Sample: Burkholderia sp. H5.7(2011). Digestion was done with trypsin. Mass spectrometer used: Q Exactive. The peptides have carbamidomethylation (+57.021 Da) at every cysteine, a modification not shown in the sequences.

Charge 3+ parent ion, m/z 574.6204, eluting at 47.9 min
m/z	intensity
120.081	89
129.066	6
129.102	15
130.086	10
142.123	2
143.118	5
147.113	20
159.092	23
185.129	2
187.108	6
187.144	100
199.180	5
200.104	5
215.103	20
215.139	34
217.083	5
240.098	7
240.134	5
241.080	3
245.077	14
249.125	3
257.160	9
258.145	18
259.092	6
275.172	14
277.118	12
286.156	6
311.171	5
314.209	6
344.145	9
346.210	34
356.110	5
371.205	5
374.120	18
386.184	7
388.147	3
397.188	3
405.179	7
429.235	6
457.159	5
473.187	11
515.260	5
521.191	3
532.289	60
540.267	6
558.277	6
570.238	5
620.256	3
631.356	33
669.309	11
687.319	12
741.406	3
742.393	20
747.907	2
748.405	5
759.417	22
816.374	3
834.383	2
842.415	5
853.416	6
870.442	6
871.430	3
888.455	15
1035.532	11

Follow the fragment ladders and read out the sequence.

In neutral form, the 3+ precursor at m/z 574.6204 has a mass of 1720.839 Da.

y series (read from the C-terminus; start 19.018, water plus a proton):
y1 147.113: +128.095 = K
y2 275.172: +128.059 = Q
y3 346.210: +71.038 = A
y4 532.289: +186.079 = W
y5 631.356: +99.067 = V
y6 759.417: +128.061 = Q
y7 888.455: +129.038 = E
y8 1035.532: +147.077 = F
Remaining mass between the last y ion and MH+: 686.31 = an unread stretch

With a proton (1.007) as the starting point, the b ladder from the N-terminus reads:
b2 215.139: +214.132 = a mass that would fit L/I + T
b3 314.209: +99.070 = V
b4 429.235: +115.026 = D
b5 558.277: +129.042 = E
b6 687.319: +129.042 = E
b7 834.383: +147.064 = F

Partial sequence: <gap 214.132>VDEEFEQVWAQK.

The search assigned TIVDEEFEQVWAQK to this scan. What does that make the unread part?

TI weighs 214.132, for the gap of 214.132.
Its calculated mass is 1720.831 Da, and the precursor gives 1720.839.

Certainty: 0.99
Fragment matches: 120.081 (Imm-F), 129.102 (y1-H2O), 130.086 (y1-NH3), 147.113 (y1), 159.092 (Imm-W), 187.108 (VD-CO internal), 187.144 (a2), 200.104 (AQ internal), 215.103 (VD internal), 215.139 (b2), 217.083 (DE-CO internal), 241.080 (EE-H2O internal), 245.077 (DE internal), 249.125 (EF-CO internal), 257.160 (y2-H2O), 258.145 (y2-NH3), 259.092 (EE internal), 275.172 (y2), 277.118 (EF internal), 286.156 (VW internal), 314.209 (b3), 344.145 (VDE internal), 346.210 (y3), 356.110 (DEE-H2O internal), 374.120 (DEE internal), 386.184 (WAQ internal), 405.179 (FEQ internal), 429.235 (b4), 473.187 (VDEE internal), 515.260 (y4-NH3), 521.191 (DEEF internal), 532.289 (y4), 540.267 (b5-H2O), 558.277 (b5), 631.356 (y5), 669.309 (b6-H2O), 687.319 (b6), 742.393 (y6-NH3), 759.417 (y6), 816.374 (b7-H2O), 834.383 (b7), 870.442 (y7-H2O), 871.430 (y7-NH3), 888.455 (y7), 1035.532 (y8)